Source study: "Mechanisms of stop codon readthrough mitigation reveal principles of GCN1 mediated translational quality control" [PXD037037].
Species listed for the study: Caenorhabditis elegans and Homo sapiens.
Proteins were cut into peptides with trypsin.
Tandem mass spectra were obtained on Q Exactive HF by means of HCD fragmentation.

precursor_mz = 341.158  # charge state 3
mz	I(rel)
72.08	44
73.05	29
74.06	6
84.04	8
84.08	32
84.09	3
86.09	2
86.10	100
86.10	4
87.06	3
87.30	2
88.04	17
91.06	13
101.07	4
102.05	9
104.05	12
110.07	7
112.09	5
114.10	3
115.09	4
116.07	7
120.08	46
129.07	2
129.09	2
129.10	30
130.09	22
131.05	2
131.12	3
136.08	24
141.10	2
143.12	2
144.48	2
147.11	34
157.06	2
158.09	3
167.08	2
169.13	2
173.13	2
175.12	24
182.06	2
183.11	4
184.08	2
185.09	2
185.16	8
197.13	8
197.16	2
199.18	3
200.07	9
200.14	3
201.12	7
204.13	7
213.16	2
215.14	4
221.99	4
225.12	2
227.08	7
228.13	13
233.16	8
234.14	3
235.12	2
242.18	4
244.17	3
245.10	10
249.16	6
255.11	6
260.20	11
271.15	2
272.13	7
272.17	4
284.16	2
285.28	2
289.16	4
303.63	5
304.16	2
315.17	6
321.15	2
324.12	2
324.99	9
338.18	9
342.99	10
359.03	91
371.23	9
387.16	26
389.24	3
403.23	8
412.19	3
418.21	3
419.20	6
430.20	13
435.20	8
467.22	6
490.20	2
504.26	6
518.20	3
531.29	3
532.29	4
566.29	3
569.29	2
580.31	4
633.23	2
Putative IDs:
1. DRDMDELK, 0.99
Mods: none | Calculated mass: 1020.4546 Da | Explained intensity: 38% | Bond coverage: 6 of 7 | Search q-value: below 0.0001 | Organism: Homo sapiens | Stretches of unproven order: D1-R2
Fragment assignments:
- y1, 147.11
- y1++, 74.06
- y2, 260.20
- y3, 389.24
- y4, 504.26
- b2, 272.13
- b3, 387.16
- b4, 518.20
- b5, 633.23
- y1-H2O, 129.10
- y1-NH3, 130.09
- y2-H2O, 242.18
- y3-H2O, 371.23
- b2-NH3, 255.11
- a1, 88.04
- a4, 490.20
- Imm-E-H2O, 84.04
- Imm-K-NH3, 84.08
- Imm-L/I, 86.10
- Imm-E, 102.05
- Imm-M, 104.05
- Imm-R-NH3, 112.09